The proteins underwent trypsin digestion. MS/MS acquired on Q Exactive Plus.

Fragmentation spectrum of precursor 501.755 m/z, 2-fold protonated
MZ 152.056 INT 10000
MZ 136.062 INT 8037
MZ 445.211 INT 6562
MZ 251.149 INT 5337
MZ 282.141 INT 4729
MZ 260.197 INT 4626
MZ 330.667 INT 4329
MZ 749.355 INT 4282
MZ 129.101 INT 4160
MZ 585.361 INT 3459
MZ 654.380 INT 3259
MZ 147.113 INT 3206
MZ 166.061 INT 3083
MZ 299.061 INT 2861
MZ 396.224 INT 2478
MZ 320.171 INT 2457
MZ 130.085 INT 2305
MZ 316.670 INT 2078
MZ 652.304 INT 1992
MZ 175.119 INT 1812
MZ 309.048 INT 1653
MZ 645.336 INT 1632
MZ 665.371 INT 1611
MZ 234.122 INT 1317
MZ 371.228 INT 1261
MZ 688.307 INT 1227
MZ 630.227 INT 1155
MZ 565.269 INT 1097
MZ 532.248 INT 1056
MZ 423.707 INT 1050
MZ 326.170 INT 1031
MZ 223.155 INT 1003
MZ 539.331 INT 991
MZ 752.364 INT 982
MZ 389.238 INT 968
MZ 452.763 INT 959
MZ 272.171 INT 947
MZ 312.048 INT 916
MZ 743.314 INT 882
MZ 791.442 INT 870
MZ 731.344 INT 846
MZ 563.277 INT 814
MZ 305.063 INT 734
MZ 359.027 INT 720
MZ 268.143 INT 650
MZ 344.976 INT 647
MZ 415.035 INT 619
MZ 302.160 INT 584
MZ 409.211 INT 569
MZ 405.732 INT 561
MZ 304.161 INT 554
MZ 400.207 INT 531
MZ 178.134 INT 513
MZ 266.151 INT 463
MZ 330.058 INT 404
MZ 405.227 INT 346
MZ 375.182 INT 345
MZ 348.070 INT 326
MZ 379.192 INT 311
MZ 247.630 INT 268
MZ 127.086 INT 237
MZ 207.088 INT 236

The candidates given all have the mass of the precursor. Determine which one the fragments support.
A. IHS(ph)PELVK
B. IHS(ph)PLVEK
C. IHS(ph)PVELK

C, namely IHS(ph)PVELK. Matched b and y ions: 5 for A, 5 for B and 8 for C.

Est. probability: 99%
Peak labels:
| m/z | ion |
|---|---|
| 129.10 | y1-H2O |
| 130.09 | y1-NH3 |
| 147.11 | y1 |
| 223.16 | a2 |
| 251.15 | b2 |
| 260.20 | y2 |
| 320.17 | b3-H3PO4 |
| 326.17 | internal PVE |
| 371.23 | y3-H2O |
| 389.24 | y3 |
| 396.22 | y7-H3PO4²⁺ |
| 445.21 | y7²⁺ |
| 452.76 | p-H3PO4²⁺ |
| 585.36 | y5 |
| 645.34 | b6-H3PO4 |
| 654.38 | y6-H3PO4 |
| 743.31 | b6 |
| 752.36 | y6 |
| 791.44 | y7-H3PO4 |